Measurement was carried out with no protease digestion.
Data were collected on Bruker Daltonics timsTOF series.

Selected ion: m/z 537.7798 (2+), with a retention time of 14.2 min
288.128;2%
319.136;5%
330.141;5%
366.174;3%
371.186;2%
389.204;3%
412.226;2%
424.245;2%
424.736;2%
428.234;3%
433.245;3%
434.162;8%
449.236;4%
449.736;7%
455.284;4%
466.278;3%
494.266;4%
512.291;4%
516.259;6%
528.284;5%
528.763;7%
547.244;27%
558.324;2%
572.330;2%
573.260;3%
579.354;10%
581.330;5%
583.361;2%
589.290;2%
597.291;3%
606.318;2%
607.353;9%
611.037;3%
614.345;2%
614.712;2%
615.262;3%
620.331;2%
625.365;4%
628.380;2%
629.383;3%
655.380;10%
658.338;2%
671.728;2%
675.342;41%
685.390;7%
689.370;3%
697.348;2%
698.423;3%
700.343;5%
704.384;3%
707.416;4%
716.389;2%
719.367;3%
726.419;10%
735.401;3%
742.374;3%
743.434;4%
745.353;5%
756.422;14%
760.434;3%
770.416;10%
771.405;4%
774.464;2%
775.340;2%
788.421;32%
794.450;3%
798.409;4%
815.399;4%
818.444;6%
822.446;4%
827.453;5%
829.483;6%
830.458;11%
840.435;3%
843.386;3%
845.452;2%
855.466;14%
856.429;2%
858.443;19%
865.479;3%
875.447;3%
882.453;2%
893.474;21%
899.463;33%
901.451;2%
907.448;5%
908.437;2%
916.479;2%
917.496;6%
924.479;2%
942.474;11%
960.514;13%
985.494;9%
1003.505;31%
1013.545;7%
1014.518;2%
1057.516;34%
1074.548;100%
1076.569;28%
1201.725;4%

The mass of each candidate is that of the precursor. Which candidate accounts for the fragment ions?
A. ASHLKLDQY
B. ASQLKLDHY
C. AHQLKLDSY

B, namely ASQLKLDHY.

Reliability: firm, 99%
Matched peaks: 1074.548 [precursor], 675.342 [y5], 788.421 [y6], 1003.505 [y8], 547.244 [y4], 893.474 [b8], 756.422 [b7], 770.416 [y6-H2O], 985.494 [y8-H2O], 434.162 [y3], 449.736 [y7-H2O^2], 319.136 [y2], 494.266 [int. KLDH], 865.479 [a8], 366.174 [int. LDH], 916.479 [y7]